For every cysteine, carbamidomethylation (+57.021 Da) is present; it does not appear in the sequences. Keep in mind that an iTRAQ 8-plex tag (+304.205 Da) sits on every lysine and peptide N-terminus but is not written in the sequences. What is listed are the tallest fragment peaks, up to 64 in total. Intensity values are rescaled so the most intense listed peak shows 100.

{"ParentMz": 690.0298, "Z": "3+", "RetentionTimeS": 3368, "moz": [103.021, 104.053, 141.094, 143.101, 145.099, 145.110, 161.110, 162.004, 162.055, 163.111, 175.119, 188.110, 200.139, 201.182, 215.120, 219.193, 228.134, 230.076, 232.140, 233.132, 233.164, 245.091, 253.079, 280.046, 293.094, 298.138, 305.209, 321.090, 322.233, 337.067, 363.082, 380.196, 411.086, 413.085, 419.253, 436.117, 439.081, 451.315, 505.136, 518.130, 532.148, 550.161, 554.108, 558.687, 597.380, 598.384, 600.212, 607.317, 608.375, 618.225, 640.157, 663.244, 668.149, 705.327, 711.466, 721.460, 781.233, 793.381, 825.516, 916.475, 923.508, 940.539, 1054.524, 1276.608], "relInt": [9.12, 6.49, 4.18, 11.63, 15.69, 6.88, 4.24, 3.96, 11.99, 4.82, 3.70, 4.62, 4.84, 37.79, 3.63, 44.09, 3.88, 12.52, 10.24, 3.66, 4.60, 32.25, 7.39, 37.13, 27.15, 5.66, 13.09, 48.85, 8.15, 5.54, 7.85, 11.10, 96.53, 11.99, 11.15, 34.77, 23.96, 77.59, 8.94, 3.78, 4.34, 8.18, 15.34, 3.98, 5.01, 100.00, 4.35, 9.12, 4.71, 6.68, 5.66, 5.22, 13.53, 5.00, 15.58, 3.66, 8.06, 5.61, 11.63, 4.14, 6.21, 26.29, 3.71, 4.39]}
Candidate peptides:
1) NPAGNTGVFLADLFN[Deamidated]GR (doubtful, 25%)
2) something else (leaning, 75%)
Explained peaks: 175.119 = y(1), 232.140 = y(2), 305.209 = tag ion, 419.253 = b(1), 607.317 = y(5), 793.381 = y(7), 916.475 = b(7)

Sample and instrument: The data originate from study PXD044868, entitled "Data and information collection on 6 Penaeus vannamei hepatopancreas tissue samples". Species of origin: Penaeus vannamei. Sample conditions: material: hepatopancreas; treatment: white spot syndrome virus infection; time: 12 h post infection. Proteins were proteolysed with trypsin. What were the spectra measured on? Q Exactive HF.